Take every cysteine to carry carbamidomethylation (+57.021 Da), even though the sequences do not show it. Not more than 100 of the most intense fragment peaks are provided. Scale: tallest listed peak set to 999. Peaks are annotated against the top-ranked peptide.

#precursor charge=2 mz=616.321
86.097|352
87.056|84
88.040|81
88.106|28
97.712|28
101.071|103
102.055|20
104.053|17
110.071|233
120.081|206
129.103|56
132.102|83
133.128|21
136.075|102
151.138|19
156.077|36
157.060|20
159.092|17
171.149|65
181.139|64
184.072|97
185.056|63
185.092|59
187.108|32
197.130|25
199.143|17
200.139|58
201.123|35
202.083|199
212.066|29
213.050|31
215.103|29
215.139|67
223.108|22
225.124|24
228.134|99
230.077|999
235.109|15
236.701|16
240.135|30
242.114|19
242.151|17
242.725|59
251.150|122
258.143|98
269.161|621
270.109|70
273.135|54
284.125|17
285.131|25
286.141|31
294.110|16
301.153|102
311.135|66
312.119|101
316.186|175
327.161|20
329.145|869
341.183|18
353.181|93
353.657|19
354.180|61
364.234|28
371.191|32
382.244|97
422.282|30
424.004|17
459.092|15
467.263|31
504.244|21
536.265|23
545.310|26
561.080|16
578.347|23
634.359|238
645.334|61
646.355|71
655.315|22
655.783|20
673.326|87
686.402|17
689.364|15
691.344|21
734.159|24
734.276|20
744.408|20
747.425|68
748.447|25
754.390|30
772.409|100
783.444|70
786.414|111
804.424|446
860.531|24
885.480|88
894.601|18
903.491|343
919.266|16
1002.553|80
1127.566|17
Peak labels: imm. L/I (86.097) | a_1 (87.056) | imm. D (88.040) | imm. H (110.071) | y_1 (132.102) | imm. Y (136.075) | VV-28 internal (171.149) | DV-28 internal (187.108) | VV internal (199.143) | a_2 (202.083) | b_2-18 (212.066) | b_2-17 (213.050) | DV internal (215.103) | b_2 (230.077) | VGT-18 internal (240.135) | y_2-18 (251.150) | VGT internal (258.143) | y_2 (269.161) | a_3 (301.153) | b_3-18 (311.135) | b_3-17 (312.119) | b_3 (329.145) | y_3-18 (364.234) | DVVG internal (371.191) | y_3 (382.244) | y_4 (545.310) | y_5 (646.355) | y_7-18 (786.414) | y_7 (804.424) | y_8-18 (885.480) | y_8 (903.491) | y_9 (1002.553)
Assignment: NDVVGTTYLHL, almost certain
Intensity explained: 65%
Bonds covered: 8 of 10
Taxon: Homo sapiens
Order not shown by the fragments: N1-D2, G5-T6

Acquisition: The sample under study is from Homo sapiens. Recorded for this sample: strain: HCA2-hTert; material: primary fibroblasts; genotype: wild type; treatment: heavy SILAC labeling (13C6 Arg, 13C6 Lys); time: 4 days of labeling; medium: SILAC MEM with 15% dialyzed FBS; setting: confluent quiescent culture; fraction: 4. Ion dissociation was performed by HCD.